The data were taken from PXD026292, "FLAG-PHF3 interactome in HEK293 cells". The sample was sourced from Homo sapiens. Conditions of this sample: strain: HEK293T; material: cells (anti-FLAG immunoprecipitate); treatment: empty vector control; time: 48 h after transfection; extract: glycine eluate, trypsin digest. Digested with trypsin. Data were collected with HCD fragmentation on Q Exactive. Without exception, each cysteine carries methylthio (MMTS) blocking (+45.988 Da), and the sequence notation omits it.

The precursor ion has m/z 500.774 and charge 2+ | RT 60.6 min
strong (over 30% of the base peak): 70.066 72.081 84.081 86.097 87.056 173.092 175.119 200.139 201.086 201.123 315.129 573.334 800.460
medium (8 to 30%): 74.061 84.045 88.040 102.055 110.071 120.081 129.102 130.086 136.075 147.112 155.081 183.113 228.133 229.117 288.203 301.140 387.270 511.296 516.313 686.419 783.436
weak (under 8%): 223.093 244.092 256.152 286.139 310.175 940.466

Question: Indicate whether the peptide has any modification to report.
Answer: Nope.

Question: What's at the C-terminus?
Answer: R, that is, arginine.

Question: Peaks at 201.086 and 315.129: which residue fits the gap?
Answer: For a gap of 114.043, the match is asparagine (N), with residue mass 114.043.

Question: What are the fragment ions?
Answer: y5 = 573.33, imm(L/I) = 86.10, a2 = 173.09, b2 = 201.09, int. EV-CO = 201.12, y7 = 800.46, y1 = 175.12, b3 = 315.13, imm(V) = 72.08, int. NL-CO = 200.14, imm(N) = 87.06, imm(E) = 102.06, y6 = 686.42, y3 = 387.27, imm(E-H2O) = 84.05, y4 = 516.31, y2 = 288.20, int. EV = 229.12, int. NL = 228.13, y7-NH3 = 783.44, int. GEV = 286.14, int. EN = 244.09

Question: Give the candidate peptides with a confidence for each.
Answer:
  AENLGEVLR, 99%

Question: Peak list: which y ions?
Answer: y1, y2, y3, y4, y5, y6 and y7.

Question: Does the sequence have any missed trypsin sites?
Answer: It has none.